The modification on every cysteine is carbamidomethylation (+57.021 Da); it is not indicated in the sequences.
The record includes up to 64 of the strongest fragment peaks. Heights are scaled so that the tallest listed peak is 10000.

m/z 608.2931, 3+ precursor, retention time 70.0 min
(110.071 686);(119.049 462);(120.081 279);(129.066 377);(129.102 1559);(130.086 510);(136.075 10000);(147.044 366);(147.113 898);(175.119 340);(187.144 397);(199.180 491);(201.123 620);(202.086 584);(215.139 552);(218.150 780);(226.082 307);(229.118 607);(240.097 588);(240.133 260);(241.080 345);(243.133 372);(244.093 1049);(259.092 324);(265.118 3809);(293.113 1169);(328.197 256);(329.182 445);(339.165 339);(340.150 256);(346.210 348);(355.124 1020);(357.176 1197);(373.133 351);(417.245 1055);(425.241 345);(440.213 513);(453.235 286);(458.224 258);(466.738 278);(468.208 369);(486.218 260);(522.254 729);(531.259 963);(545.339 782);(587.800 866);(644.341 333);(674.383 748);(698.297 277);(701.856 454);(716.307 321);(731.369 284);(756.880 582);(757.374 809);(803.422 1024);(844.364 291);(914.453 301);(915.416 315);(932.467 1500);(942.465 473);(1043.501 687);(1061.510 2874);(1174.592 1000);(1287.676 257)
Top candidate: YEQDLIEEEEKAQAK
ID confidence: confident, 99%
Chemical formula: C78H123N19O31 | Error: -3.2 ppm | Bonds covered: 13 of 14 | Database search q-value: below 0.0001 | Measured neutral mass: 1821.857 Da | Order not fixed by the main ion series: Y1-E2
Peak annotations: 147.113 = y1 +K, 218.150 = y2 +A, 346.210 = y3 +Q, 417.245 = y4 +A, 545.339 = y5 +K, 674.383 = y6 +E, 803.422 = y7 +E, 932.467 = y8 +E, 466.738 = y8(2+), 1061.510 = y9 +E, 531.259 = y9(2+), 1174.592 = y10 +I, 587.800 = y10(2+), 1287.676 = y11 +L, 644.341 = y11(2+), 701.856 = y12(2+) +D, 293.113 = b2 +YE, 129.102 = y1-18, 130.086 = y1-17, 201.123 = y2-17, 328.197 = y3-18, 329.182 = y3-17, 914.453 = y8-18, 458.224 = y8-17(2+), 1043.501 = y9-18, 522.254 = y9-18(2+), 756.880 = y13-18(2+), 757.374 = y13-17(2+), 265.118 = a2, 215.139 = internal-IE-28, 229.118 = internal-DL, 241.080 = internal-EE-18, 243.133 = internal-IE, 244.093 = internal-QD, 259.092 = internal-EE, 355.124 = internal-EQD-18, 357.176 = internal-QDL, 373.133 = internal-EQD, 486.218 = internal-EQDL, 136.075 = Y immonium

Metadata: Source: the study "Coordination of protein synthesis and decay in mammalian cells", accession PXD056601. The specimen is from Mus musculus. The study asks how changes in global protein synthesis rates alter protein degradation and dilution rates in mammalian cells. It combines live-cell imaging and modelling with label-free proteomics of mouse fibroblasts (NIH/3T3) and mouse embryonic stem cells (CGR8) treated with cycloheximide or DMSO vehicle. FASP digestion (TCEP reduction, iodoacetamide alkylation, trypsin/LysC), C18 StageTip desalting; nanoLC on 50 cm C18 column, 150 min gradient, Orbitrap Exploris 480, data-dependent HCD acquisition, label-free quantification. Cleavage enzyme: trypsin. Fragmentation: HCD; instrument: Orbitrap Exploris 480.